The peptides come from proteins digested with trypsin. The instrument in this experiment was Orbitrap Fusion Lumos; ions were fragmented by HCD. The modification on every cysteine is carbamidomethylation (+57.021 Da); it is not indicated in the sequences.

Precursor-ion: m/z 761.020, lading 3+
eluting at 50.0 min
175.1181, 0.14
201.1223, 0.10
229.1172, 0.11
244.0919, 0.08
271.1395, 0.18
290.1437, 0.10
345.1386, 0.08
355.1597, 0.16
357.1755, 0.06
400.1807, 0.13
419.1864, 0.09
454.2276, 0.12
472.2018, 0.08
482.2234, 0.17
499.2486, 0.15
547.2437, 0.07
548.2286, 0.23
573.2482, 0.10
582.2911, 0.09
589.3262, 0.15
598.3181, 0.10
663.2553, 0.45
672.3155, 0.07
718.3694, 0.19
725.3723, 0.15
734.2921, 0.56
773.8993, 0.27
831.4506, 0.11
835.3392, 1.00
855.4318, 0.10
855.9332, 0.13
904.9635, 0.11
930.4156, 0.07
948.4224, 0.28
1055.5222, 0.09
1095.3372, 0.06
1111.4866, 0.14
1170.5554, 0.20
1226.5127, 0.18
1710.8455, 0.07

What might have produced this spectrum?
1. VENGVVTDQIDYLTADEEDR	very high, 99%

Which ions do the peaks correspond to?
y1 = 175.1181, a2 = 201.1223, b2 = 229.1172, EN internal = 244.0919, NGV internal = 271.1395, y2 = 290.1437, TDQ internal = 345.1386, DQI internal = 357.1755, b4 = 400.1807, y3 = 419.1864, DQID internal = 472.2018, b5-NH3 = 482.2234, b5 = 499.2486, y9-H2O^2 = 547.2437, y4 = 548.2286, b6 = 598.3181, y5 = 663.2553, y6 = 734.2921, y7 = 835.3392, y8-H2O = 930.4156, y8 = 948.4224, b10 = 1055.5222, y9 = 1111.4866, b11 = 1170.5554, y10 = 1226.5127